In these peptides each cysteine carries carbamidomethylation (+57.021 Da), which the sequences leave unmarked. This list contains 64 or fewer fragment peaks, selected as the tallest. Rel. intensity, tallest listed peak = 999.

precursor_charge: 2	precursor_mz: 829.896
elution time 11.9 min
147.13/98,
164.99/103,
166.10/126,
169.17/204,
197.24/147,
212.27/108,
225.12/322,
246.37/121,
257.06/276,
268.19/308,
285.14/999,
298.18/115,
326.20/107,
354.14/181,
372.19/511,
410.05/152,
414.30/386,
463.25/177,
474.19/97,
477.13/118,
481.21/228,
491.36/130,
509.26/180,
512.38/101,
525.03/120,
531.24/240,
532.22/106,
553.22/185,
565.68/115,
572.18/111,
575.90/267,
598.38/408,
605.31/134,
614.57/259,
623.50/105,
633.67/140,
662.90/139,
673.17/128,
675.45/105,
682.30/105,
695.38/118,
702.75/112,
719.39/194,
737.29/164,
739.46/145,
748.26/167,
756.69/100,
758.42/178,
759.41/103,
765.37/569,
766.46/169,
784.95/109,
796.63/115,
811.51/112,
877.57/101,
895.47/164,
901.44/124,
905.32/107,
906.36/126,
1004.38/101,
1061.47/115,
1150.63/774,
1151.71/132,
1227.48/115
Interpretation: FHSHPGTHCPSPAVK
How sure: secure
Other possibilities: none close
Mods: only the fixed ones; Formula: C73H107N23O20S; Theoretical neutral mass: 1657.7783 Da; Explained intensity: 41%; Cleavages seen: 8 of 14; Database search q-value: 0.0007; Source protein: GTPase Era, mitochondrial (ERAL1, O75616); Residues: 270-284; Organism: Homo sapiens; Residues the ladder does not order: F1-H2, P5-T7, P10-S11, P12-V14
Ion assignments: 147.13: y1+; 285.14: b2+; 354.14: b3-H2O+; 372.19: b3+; 414.30: y4+; 481.21: a4+; 509.26: b4+; 575.90: y11++; 598.38: y6+; 758.42: y7+; 759.41: y7+ isotope; 895.47: y8+; 901.44: b8+; 1061.47: b9+; 1150.63: y11+; 1151.71: y11+ isotope; 1227.48: b11-H2O+

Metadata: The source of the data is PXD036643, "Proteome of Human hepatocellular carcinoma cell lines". Origin (species): Homo sapiens. Sample conditions: run type: fraction series; strain: HCCLM3; material: cultured cells; health: hepatocellular carcinoma; medium: DMEM with 10% fetal bovine serum; extract: whole-cell lysate tryptic peptides, high-pH reversed-phase fractionated; fraction: 3. The sample was digested using trypsin. Precursors were fragmented using HCD; instrument: Q Exactive HF. Fragment masses are of low resolution, good to about 0.5 m/z.